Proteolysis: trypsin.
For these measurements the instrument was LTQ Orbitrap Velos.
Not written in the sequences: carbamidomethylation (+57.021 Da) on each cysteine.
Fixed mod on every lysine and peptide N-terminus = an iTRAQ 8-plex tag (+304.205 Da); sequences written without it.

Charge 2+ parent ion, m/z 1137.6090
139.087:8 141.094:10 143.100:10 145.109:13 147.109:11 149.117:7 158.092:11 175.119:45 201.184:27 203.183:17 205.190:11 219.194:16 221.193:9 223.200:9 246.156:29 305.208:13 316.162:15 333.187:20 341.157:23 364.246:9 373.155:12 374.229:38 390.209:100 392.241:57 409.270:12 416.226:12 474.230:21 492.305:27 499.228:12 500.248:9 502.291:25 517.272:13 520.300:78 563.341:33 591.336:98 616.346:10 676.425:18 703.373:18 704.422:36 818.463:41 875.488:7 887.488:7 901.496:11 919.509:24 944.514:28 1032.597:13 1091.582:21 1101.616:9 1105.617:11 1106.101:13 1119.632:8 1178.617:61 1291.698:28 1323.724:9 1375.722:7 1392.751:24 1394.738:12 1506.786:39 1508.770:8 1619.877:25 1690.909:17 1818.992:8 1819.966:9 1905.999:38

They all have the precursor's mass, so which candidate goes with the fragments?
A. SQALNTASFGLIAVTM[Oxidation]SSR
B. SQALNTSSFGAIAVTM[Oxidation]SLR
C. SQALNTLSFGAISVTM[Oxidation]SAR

C, namely SQALNTLSFGAISVTM[Oxidation]SAR. Matches among the b and y ions: 8 for A, 7 for B and 13 for C.

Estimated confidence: 0.99
Interpreted peaks:
- y1, 175.12
- y2, 246.16
- y3, 333.19
- b1, 392.24
- b2, 520.30
- b3, 591.34
- b4, 704.42
- b5, 818.46
- b6, 919.51
- b7, 1032.60
- b8, 1119.63
- b10, 1323.72
- b11, 1394.74
- y1-NH3, 158.09
- y3-NH3, 316.16
- y4-CH4SO, 416.23
- y5-CH4SO, 517.27
- y7-CH4SO, 703.37
- y9-CH4SO, 887.49
- y10-CH4SO, 944.51
- y11-CH4SO, 1091.58
- y12-CH4SO, 1178.62
- y13-CH4SO, 1291.70
- y14-CH4SO, 1392.75
- y15-CH4SO, 1506.79
- y16-CH4SO, 1619.88
- y17-CH4SO, 1690.91
- b2-H2O, 502.29
- b6-H2O, 901.50
- b8-H2O, 1101.62
- a1, 364.25
- a2, 492.31
- a3, 563.34
- a4, 676.43